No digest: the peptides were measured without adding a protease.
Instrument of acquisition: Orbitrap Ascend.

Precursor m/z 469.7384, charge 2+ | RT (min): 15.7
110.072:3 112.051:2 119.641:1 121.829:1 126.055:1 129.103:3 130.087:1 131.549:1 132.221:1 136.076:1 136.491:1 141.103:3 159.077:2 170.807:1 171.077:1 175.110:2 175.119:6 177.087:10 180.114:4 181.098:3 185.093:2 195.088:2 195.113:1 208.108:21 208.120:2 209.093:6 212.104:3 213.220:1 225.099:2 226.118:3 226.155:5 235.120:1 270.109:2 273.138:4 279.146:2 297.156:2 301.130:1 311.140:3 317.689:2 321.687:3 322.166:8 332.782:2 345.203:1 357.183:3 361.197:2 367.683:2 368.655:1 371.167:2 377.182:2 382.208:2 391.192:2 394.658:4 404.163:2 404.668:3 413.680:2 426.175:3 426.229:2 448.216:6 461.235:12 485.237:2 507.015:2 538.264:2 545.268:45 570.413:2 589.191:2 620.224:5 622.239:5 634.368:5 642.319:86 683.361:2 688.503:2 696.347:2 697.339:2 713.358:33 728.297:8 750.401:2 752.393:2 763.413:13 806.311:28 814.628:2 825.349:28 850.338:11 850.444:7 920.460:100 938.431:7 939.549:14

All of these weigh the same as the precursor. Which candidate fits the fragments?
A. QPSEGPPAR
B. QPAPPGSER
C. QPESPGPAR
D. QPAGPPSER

B, i.e. QPAPPGSER. Compare the matched b and y ions: 4 for A, 10 for B, 4 for C and 7 for D.

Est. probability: 99%
Explained peaks:
| m/z | ion |
|---|---|
| 175.119 | y1 |
| 208.108 | b2-18 |
| 209.093 | b2-17 |
| 226.118 | b2 |
| 273.138 | y5^2 |
| 279.146 | b3-18 |
| 297.156 | b3 |
| 357.183 | y7^2 |
| 377.182 | b4-17 |
| 391.192 | y3 |
| 448.216 | y4 |
| 545.268 | y5 |
| 642.319 | y6 |
| 713.358 | y7 |